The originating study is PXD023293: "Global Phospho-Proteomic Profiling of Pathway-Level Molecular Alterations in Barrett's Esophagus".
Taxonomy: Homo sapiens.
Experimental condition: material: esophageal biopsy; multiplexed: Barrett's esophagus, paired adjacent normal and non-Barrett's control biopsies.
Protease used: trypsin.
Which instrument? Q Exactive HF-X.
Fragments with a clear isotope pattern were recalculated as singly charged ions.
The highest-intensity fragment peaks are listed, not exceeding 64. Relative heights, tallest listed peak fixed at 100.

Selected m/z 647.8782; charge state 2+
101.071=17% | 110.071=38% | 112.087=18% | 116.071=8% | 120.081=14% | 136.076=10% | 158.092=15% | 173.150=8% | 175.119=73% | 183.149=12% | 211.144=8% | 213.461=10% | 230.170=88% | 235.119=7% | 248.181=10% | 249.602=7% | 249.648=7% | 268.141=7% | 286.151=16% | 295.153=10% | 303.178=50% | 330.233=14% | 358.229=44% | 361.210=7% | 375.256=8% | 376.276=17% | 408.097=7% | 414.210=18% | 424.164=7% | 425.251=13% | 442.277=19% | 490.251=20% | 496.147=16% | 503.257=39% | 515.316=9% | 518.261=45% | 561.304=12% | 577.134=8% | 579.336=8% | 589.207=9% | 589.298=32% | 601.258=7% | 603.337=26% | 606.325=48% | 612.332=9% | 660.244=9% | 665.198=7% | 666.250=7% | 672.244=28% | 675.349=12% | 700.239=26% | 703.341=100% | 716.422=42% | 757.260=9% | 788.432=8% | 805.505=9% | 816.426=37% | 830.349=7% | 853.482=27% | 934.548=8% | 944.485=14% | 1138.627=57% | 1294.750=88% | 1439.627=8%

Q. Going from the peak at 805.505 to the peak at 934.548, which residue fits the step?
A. The peaks are 129.043 apart, matching glutamate (E) with residue mass 129.043.

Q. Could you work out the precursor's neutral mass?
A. Evaluating 2 × (m/z − 1.00728) gives 1293.742 Da.

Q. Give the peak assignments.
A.
175.119 y1
442.277 y4
579.336 y5
805.505 y7
934.548 y8
361.210 b1
490.251 b2
603.337 b3
716.422 b4
853.482 b5
158.092 y1-17
425.251 y4-17
1294.750 precursor
110.071 Imm-H
112.087 Imm-R-17
230.170 tag ion

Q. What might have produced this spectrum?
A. (tmt)-MELLHPLGR
Probability: 99%

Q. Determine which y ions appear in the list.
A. y1, y4, y5, y7 and y8.